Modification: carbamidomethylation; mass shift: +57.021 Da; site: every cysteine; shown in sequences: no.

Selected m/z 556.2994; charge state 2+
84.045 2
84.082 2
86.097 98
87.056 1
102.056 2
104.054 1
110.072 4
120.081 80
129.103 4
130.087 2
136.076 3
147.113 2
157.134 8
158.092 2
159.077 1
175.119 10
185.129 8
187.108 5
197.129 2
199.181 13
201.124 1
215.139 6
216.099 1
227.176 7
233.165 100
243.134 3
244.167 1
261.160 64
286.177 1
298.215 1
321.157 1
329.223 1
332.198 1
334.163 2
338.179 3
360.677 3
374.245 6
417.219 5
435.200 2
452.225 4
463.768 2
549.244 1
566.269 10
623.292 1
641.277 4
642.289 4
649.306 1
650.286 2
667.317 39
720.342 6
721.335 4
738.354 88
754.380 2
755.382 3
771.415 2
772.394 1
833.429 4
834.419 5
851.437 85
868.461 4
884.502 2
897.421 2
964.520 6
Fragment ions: 175.12: y1 | 338.18: y2 | 452.23: y3 | 566.27: y4 | 667.32: y5 | 334.16: y5 2+ | 738.35: y6 | 851.44: y7 | 964.52: y8 | 261.16: b2 | 374.25: b3 | 158.09: y1-NH3 | 321.16: y2-NH3 | 435.20: y3-NH3 | 549.24: y4-NH3 | 649.31: y5-H2O | 650.29: y5-NH3 | 720.34: y6-H2O | 360.68: y6-H2O 2+ | 833.43: y7-H2O | 834.42: y7-NH3 | 417.22: y7-H2O 2+ | 233.17: a2 | 157.13: internal IA-CO | 185.13: internal IA | 199.18: internal LI-CO | 216.10: internal TN | 227.18: internal LI | 286.18: internal IAT | 298.22: internal LIA | 86.10: immonium L/I | 87.06: immonium N | 120.08: immonium F | 136.08: immonium Y | 721.34: y6-H2O 13C
Proposed peptides: {"FLIATNNYR": "high"}
Chemical formula: C51H78N14O14; Calculated mass: 1110.5822 Da; Explained intensity: 91%; Protein: 2',3'-cyclic-nucleotide 2'-phosphodiesterase/3'-nucleotidase (GPY51_09565, A0A6L9JI84); Precursor neutral mass: 1110.584 Da

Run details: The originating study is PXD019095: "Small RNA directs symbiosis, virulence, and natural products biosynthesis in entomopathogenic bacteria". Organism(s): Photorhabdus laumondii. Proteins were cut into peptides with trypsin. Data were collected on Q Exactive.